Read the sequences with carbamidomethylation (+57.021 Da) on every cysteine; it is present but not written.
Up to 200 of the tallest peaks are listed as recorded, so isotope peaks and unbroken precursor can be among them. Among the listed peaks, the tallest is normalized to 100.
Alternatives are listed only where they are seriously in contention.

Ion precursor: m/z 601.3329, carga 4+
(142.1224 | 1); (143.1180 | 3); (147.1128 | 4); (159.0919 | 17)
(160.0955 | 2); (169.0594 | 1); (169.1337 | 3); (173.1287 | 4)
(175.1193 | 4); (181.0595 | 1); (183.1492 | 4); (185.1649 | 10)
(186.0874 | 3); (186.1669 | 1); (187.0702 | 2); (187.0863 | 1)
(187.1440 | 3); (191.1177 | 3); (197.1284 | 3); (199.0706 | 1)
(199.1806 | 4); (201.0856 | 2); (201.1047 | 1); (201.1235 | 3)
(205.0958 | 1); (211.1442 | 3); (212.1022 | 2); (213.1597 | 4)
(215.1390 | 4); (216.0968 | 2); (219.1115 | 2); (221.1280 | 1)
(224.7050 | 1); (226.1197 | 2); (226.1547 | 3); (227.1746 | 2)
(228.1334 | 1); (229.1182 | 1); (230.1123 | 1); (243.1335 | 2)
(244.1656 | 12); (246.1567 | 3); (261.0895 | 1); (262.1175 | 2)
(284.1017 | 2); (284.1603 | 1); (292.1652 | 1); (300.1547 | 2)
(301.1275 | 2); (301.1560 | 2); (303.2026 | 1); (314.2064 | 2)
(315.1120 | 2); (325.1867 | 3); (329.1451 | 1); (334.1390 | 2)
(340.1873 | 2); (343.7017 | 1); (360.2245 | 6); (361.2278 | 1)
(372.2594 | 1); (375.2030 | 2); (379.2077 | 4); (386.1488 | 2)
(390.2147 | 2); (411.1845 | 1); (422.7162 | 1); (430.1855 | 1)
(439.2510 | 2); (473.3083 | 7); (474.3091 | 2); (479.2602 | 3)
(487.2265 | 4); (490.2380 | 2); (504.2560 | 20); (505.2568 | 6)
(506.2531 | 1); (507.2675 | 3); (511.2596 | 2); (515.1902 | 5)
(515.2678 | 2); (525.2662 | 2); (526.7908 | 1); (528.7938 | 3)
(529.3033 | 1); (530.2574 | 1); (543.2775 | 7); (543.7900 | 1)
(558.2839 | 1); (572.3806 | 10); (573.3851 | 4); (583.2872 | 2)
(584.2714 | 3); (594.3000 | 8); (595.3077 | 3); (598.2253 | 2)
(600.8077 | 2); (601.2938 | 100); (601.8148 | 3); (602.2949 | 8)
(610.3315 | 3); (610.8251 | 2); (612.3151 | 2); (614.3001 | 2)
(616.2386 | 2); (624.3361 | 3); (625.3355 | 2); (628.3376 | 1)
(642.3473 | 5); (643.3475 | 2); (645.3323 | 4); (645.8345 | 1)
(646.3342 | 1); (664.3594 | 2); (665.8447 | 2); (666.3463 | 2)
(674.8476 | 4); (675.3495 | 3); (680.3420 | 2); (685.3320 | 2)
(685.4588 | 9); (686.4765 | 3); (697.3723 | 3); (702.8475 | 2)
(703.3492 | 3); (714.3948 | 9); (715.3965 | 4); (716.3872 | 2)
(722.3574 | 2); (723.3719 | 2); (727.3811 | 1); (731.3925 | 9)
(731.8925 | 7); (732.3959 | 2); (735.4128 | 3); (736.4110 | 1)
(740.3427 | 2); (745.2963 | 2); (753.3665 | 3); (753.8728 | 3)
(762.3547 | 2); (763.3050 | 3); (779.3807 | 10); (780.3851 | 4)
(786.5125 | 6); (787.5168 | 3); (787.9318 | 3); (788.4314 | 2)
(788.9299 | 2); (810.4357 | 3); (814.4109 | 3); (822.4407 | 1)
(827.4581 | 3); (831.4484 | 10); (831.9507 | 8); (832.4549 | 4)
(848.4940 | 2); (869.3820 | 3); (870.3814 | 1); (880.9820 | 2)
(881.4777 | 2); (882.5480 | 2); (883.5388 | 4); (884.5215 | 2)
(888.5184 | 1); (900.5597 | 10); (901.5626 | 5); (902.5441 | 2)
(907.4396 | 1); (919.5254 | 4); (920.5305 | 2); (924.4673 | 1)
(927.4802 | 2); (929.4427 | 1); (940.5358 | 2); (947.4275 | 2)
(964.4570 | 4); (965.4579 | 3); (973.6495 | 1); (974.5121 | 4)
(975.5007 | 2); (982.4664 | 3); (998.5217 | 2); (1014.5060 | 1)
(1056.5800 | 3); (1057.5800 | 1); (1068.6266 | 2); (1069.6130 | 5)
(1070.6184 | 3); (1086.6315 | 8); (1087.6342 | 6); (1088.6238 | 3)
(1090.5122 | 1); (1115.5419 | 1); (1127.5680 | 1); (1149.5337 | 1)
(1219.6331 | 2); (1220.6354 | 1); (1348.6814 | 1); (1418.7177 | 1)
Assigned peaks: [(147.1128, "y1+ +K"), (244.1656, "y2+ +P"), (372.2594, "y3+ +K"), (848.4940, "y7+"), (919.5254, "y8+ +A"), (1056.5800, "y9+ +H"), (528.7938, "y9++"), (610.3315, "y10++ +Y"), (1348.6814, "y11+ +E"), (674.8476, "y11++"), (731.3925, "y12++ +L"), (787.9318, "y13++ +L"), (831.4484, "y14++ +S"), (880.9820, "y15++ +V"), (215.1390, "b2+ +LT"), (543.2775, "b5+ +QAE"), (642.3473, "b6+ +V"), (226.1547, "y2-H2O+"), (665.8447, "y11-H2O++"), (822.4407, "y14-H2O++"), (197.1284, "b2-H2O+"), (325.1867, "b3-H2O+"), (525.2662, "b5-H2O+"), (624.3361, "b6-H2O+"), (810.4357, "b8-H2O+"), (187.1440, "a2+"), (300.1547, "internal AEV"), (314.2064, "internal SLL"), (329.1451, "internal QAE"), (625.3355, "b6-H2O+ 13C"), (643.3475, "b6+ 13C"), (666.3463, "y11-H2O++ 13C"), (675.3495, "y11++ 13C"), (731.8925, "y12++ 13C"), (732.3959, "y12++ 13C2"), (788.4314, "y13++ 13C"), (788.9299, "y13++ 13C2"), (831.9507, "y14++ 13C"), (832.4549, "y14++ 13C2"), (881.4777, "y15++ 13C"), (920.5305, "y8+ 13C"), (1057.5800, "y9+ 13C")]
Possible peptides:
  LTQAEVVSLLEYHALAEYKPK, 99%
Chemical formula: C111H176N26O33 | Calculated monoisotopic mass: 2401.2893 Da | Precursor error: +5.5 ppm | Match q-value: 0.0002 | Precursor neutral mass: 2401.302 Da | Residues whose order the peaks leave open: L1-T2, Q3-E5, L15-Y18

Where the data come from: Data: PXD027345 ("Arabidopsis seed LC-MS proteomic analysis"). Sample source (organism): Arabidopsis thaliana. The sample: strain: Columbia-0; material: germinating seeds; genotype: wild type; extract: total protein, chloroform/methanol precipitation, tryptic digest. Digestion enzyme: trypsin. These are HCD spectra acquired on Q Exactive HF.